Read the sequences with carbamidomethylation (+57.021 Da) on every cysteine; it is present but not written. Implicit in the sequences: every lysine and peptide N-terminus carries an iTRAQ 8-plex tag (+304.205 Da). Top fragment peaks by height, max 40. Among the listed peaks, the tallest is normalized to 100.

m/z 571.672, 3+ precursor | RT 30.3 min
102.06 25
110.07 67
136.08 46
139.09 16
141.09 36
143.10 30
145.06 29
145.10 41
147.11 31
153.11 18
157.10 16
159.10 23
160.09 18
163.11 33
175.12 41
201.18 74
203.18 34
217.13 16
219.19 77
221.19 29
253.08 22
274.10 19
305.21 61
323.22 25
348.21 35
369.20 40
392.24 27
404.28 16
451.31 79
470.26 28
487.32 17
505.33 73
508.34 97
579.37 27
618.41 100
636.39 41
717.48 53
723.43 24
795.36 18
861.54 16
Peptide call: SIIVSGESGAGK [confident]
Modifications: only the fixed ones; Backbone bonds with an ion: 10 of 11; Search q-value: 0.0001; Neutral mass: 1711.994 Da; Termini: one end was not made by the enzyme; Stretches of unproven order: S5-G6
Peaks accounted for: {"b3": 618.41, "y2": 508.34, "y1": 451.31, "b2": 505.33, "b4": 717.48, "y4": 636.39, "y3": 579.37, "b1": 392.24, "imm E": 102.06, "y5": 723.43, "int SGE": 274.10, "b2-H2O": 487.32, "b6": 861.54}

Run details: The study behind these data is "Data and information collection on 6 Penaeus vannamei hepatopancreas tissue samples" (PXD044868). The analysed material came from Penaeus vannamei. Conditions of this sample: material: hepatopancreas; treatment: white spot syndrome virus infection; time: 12 h post infection. The protease here was trypsin. Acquisition was done on Q Exactive HF.